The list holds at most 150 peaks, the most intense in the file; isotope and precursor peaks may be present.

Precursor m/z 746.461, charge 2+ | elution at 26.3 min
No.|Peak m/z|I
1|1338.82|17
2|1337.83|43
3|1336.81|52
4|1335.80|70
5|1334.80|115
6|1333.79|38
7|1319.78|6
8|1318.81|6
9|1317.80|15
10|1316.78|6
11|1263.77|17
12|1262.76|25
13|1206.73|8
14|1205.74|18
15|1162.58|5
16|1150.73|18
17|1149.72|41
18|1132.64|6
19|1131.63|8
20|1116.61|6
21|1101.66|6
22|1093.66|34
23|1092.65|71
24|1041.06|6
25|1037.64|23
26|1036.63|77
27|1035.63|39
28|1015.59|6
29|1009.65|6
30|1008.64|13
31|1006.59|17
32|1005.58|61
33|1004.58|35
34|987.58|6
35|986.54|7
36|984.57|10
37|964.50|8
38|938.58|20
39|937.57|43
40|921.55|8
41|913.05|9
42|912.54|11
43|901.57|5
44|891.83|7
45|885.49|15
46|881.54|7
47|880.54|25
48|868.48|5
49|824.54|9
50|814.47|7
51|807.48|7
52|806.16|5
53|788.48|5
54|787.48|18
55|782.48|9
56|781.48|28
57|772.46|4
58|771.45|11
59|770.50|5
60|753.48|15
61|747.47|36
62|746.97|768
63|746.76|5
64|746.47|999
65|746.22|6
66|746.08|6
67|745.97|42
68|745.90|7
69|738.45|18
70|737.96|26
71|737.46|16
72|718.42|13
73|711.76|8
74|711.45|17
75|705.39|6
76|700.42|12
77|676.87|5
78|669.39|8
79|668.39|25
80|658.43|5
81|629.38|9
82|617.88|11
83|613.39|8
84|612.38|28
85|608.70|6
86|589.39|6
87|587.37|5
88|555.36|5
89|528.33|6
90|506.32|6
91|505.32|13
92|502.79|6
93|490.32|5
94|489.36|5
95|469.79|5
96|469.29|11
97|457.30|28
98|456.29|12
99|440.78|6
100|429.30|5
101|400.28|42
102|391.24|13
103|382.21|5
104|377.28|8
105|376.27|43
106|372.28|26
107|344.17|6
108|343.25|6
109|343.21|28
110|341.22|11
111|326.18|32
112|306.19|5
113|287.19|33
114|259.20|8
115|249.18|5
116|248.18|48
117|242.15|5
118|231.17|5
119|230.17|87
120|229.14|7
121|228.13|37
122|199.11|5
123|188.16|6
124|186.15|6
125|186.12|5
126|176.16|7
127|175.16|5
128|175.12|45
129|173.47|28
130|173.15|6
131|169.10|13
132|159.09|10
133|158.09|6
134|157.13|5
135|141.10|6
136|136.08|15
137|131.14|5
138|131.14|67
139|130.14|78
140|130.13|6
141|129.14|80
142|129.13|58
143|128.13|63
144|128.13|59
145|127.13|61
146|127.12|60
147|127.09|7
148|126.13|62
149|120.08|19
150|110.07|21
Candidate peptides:
1) (tmt)-GLGPNLVGVIPAR (prob. 99%)
Calculated monoisotopic mass: 1490.9136 Da
Explained intensity: 74%
From protein: Mitochondrial carrier protein rim2-like protein (CTHT_0011570, G0S0X4)
Residues: 136-148
Order taken from the database: P4-N5, P11-A12
Fragment ions:
175.12 y1
343.21 y3
456.29 y4
555.36 y5
612.38 y6
711.45 y7
824.54 y8
1035.63 y10
1092.65 y11
1205.74 y12
287.19 b1
400.28 b2
457.30 b3
668.39 b5
781.48 b6
880.54 b7
937.57 b8
1036.63 b9
1149.72 b10
1317.80 b12
158.09 y1-NH3
326.18 y3-NH3
921.55 y9-NH3
259.20 a1
372.28 a2
429.30 a3
753.48 a6
1008.64 a9
737.46 parent-H2O++
737.96 parent-NH3++
746.47 parent++
141.10 int. PA-CO
169.10 int. PA
228.13 int. NL
382.21 int. LGPN
230.17 whole tag
126.13 reporter ion
127.12 reporter ion
127.13 reporter ion
128.13 reporter ion
128.13 reporter ion
129.13 reporter ion
129.14 reporter ion
130.13 reporter ion
130.14 reporter ion
131.14 reporter ion
131.14 reporter ion
229.14 int. NL iso1
231.17 whole tag iso1
613.39 y6 iso1
669.39 b5 iso1
738.45 parent-NH3++ iso1
746.97 parent++ iso1
747.47 parent++ iso2
782.48 b6 iso1
881.54 b7 iso1
938.58 b8 iso1
1009.65 a9 iso1
1037.64 b9 iso1
1093.66 y11 iso1
1150.73 b10 iso1
1318.81 b12 iso1

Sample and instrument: organism=Thermochaetoides thermophila. The sample: strain: CGMCC 3.17990; material: mycelium; medium: CCM medium; time: 3 days growth; temperature: 30, 50 and 55 °C mixed in one TMT set; fraction: 16. Digestion enzyme: trypsin. These are HCD spectra acquired on Q Exactive Plus.